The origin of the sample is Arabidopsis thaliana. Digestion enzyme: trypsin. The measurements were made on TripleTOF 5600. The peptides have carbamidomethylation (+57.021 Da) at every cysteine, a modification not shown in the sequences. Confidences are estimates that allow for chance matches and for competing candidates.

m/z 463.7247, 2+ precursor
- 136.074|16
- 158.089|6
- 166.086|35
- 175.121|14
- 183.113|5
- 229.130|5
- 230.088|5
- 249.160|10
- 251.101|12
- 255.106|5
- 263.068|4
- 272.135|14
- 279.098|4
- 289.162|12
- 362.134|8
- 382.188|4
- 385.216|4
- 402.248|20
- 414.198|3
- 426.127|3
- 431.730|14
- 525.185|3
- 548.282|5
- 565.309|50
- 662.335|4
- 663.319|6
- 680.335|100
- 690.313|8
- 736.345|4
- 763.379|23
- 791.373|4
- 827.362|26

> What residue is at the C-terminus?
Arginine (R).

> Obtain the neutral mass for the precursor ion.
Taking the proton mass 1.00728 off the m/z and then multiplying by 2 gives 925.435 Da.

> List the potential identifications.
VM[Oxidation]DYINR - secure

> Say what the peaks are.
680.34	y5+
565.31	y4+
827.36	y6+
763.38	y6-CH4SO+
402.25	y3+
136.07	Imm-Y
175.12	y1+
272.14	y2-NH3+
289.16	y2+
251.10	internal-DY-CO
362.13	b3+
663.32	y5-NH3+
183.11	b2-CH4SO+
548.28	y4-NH3+
263.07	internal-M[Oxidation]D
279.10	internal-DY
382.19	y6-CH4SO++
385.22	y3-NH3+
662.34	y5-H2O+
414.20	y6++

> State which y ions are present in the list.
y1, y2, y3, y4, y5 and y6.

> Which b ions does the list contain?
b3.